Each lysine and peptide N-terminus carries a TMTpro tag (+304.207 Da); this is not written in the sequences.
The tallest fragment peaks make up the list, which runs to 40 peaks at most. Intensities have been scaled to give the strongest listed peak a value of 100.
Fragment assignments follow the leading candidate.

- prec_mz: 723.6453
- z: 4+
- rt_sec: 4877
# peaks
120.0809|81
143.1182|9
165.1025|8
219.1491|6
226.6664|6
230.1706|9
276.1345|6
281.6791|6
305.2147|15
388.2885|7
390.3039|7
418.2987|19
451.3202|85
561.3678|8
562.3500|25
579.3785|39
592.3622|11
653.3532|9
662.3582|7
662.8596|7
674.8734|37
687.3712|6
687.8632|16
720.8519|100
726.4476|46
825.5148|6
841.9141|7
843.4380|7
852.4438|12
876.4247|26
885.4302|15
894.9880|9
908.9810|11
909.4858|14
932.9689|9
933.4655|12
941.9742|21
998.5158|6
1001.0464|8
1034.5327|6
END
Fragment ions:
720.8519 b10++
451.3202 y1+
120.0809 imm F
726.4476 y3+
579.3785 y2+
876.4247 b13-H2O++
562.3500 y2-NH3+
941.9742 b14++
418.2987 b1+
885.4302 b13++
305.2147 intact tag
933.4655 b14-NH3++
592.3622 b3+
932.9689 b14-H2O++
653.3532 b9++
561.3678 y2-H2O+
841.9141 b12++
390.3039 a1+
276.1345 int FQ
281.6791 y2-NH3++
825.5148 y4+
998.5158 b15++
Top candidate: ISSPTETERC(diox)IESLIAVFQK - 0.85
PTMs: dioxidation on C10
Backbone bonds with an ion: 12 of 19
Source protein: Protein S100-A11 (S100A11, P31949)

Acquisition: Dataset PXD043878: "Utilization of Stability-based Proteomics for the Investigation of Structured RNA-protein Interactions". This sample is of Homo sapiens origin. Recorded for this sample: strain: LNCaP; material: nuclear lysate. Digestion: trypsin. Spectra were acquired by HCD fragmentation; the instrument was Orbitrap Exploris 480.